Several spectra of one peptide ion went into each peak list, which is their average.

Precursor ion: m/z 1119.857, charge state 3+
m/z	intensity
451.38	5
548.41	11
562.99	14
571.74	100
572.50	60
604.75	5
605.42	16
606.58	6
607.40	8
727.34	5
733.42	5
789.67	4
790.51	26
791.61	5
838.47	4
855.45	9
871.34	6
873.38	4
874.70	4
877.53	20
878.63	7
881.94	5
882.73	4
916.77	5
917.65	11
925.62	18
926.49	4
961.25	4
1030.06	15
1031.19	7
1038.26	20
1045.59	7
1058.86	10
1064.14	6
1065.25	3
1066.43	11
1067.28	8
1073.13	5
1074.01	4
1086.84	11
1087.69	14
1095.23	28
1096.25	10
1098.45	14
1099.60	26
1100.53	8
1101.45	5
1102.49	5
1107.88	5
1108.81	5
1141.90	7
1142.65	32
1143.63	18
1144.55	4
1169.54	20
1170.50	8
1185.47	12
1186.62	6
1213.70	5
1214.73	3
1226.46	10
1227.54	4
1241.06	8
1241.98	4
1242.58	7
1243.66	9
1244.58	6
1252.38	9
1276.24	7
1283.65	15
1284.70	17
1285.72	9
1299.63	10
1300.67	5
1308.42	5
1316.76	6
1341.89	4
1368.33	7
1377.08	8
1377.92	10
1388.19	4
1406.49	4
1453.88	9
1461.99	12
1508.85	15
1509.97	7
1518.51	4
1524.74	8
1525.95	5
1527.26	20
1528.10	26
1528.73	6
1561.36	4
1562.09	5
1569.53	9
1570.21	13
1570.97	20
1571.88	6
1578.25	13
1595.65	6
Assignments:
451.38	y1
548.41	y2
571.74	y10(2+)
605.42	y3
606.58	y3 iso1
607.40	y11(2+)
727.34	b3
733.42	y5
790.51	y6
791.61	y6 iso1
838.47	b5-17
855.45	b5
877.53	y7
878.63	y7 iso1
881.94	y16(2+)
925.62	y17(2+)
1038.26	y20(2+)
1045.59	y9
1066.43	y21(2+)
1073.13	b20(2+)
1095.23	y22(2+)
1098.45	b8
1099.60	b21-18(2+)
1142.65	y10
1143.63	y10 iso1
1169.54	b9
1170.50	b9 iso1
1213.70	y11
1214.73	y11 iso1
1226.46	b10
1227.54	b10 iso1
1241.06	b24(2+)
1252.38	y26(2+)
1283.65	b11
1284.70	b25(2+)
1377.08	b28(2+)
1461.99	y30(2+)
1508.85	b14
1509.97	b14 iso1
Ranking:
  [iTRAQ8plex]-MYQGAGGEAGGPGASGM[Oxidation]DDDAPPASGGAGPK[iTRAQ8plex] [near certain, 98%]
Mods: an iTRAQ 8-plex tag on the N-terminus, oxidation on M17 and an iTRAQ 8-plex tag on K31
Elemental formula: C125[13C]14H217N39[15N]2O51S2
Intensity explained: 51%
Cleavages seen: 18 of 30
Species: Arabidopsis thaliana

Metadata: Taxonomy: Arabidopsis thaliana. How were the ions fragmented? By CID. Fragment masses are of low resolution, good to about 0.5 m/z.